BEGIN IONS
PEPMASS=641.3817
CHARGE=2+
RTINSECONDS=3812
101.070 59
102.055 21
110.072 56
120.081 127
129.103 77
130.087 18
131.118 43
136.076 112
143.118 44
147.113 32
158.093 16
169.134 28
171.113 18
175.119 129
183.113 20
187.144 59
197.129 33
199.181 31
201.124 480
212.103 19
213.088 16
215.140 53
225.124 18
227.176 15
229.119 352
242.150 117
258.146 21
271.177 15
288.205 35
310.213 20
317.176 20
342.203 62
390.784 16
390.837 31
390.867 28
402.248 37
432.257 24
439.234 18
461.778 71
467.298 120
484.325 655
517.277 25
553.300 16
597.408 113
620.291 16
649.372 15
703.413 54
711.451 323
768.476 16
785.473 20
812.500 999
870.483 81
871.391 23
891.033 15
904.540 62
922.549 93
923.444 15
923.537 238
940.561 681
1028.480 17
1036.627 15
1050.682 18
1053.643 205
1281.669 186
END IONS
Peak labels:
ion	m/z
y1	175.119
y2	288.205
y4	484.325
y5	597.408
y6	711.451
y7	812.500
y8	940.561
y9	1053.643
b2	229.119
b3	342.203
y1-NH3	158.093
y2-NH3	271.177
y4-NH3	467.298
y8-H2O	922.549
y8-NH3	923.537
y8-H2O²⁺	461.778
b5-H2O	553.300
a2	201.124
int PV-CO	169.134
int PV	197.129
int LL-CO	199.181
int LL	227.176
int LQ	242.150
int IPV	310.213
imm. Q	101.070
Interpretation: DLLQTNIPVLR - 99%
Error: +2.8 ppm
Cleavages seen: 8 of 10
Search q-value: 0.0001
Protein: Endonuclease MutS2 (mutS, A0A0B7GZM3)
Location: 185-195
Neutral mass: 1280.749 Da
Residues whose order the peaks leave open: D1-L2, P8-V9

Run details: Experimental condition: organism: Treponema phagedenis; material: cell pellet. The peptides result from digestion with trypsin. Acquisition was done on Q Exactive.